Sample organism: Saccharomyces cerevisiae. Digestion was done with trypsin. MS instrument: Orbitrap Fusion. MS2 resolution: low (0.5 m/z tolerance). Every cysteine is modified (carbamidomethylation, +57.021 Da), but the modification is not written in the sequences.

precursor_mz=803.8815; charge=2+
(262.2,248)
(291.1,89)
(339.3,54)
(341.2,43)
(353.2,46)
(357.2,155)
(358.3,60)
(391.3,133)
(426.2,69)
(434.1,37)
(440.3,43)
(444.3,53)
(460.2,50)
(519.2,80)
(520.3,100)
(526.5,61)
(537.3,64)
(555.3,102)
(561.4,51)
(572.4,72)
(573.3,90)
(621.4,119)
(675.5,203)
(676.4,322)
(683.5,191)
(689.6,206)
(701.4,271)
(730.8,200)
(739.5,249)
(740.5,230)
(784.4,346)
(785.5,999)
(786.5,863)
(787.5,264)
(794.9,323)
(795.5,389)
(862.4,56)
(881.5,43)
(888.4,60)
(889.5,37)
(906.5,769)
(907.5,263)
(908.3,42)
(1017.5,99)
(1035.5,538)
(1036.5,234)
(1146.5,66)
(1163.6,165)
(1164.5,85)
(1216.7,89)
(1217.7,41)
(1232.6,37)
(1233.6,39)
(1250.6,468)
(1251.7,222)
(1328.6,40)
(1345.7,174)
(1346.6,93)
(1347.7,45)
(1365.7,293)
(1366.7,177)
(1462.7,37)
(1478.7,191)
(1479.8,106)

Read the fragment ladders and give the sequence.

The precursor m/z of 803.8815 at charge 2+ translates to a neutral mass of 1605.748 Da.

y series, read from the C-terminus, beginning at water plus a proton (19.018):
y2 262.2: +243.2 = tentatively D + K/Q, or E + N, or G + W, or R + S, order unknown
y3 391.3: +129.1 = E
y4 520.3: +129.0 = E
y5 621.4: +101.1 = T
y? 906.5: +285.1 = tentatively E + R, or V + W, order unknown
y? 1035.5: +129.0 = E
y? 1163.6: +128.1 = K/Q
y? 1250.6: +87.0 = S
y? 1365.7: +115.1 = D
y? 1478.7: +113.0 = L/I
Difference between MH+ and the last y ion: 128.1 = K/Q

b series, read from the N-terminus, beginning at a proton (1.007):
b? 357.2: +356.2 = an open gap
b? 444.3: +87.1 = S
b? 572.4: +128.1 = K/Q
b? 701.4: +129.0 = E
b? 1216.7: +515.3 = an open gap
b? 1345.7: +129.0 = E
What is left from the last b ion to MH+ less water: 243.0 = tentatively D + K/Q, or E + N, or G + W, or R + S, order unknown

What the steps support is (K/Q)LDS(K/Q)E<285.1>TEE<243.2>; they leave the rest open. Each L may be isoleucine.

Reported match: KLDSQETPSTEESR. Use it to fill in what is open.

Gap 285.1 -> TPS (285.132)
Gap 243.2 -> SR (243.133)
Peptide mass: 1605.748 Da (calculated).

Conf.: near certain
Marked peaks: 262.2 y(2), 339.3 b(3)-H2O, 357.2 b(3), 391.3 y(3), 426.2 b(4)-H2O, 444.3 b(4), 520.3 y(4), 555.3 b(5)-NH3, 572.4 b(5), 573.3 y(10)-H2O++, 621.4 y(5), 683.5 b(6)-H2O or y(12)++, 701.4 b(6), 784.4 b(7)-H2O, 785.5 b(7)-NH3, 794.9 parent-H2O++, 881.5 b(8)-H2O, 888.4 y(8)-H2O, 906.5 y(8), 907.5 y(8) isotope, 1017.5 y(9)-H2O, 1035.5 y(9), 1036.5 y(9) isotope, 1146.5 y(10)-NH3, 1163.6 y(10), 1164.5 y(10) isotope, 1216.7 b(11), 1217.7 b(11) isotope, 1232.6 y(11)-H2O, 1233.6 y(11)-NH3, 1250.6 y(11), 1251.7 y(11) isotope, 1328.6 b(12)-NH3, 1345.7 b(12), 1346.6 b(12) isotope, 1365.7 y(12), 1366.7 y(12) isotope, 1478.7 y(13), 1479.8 y(13) isotope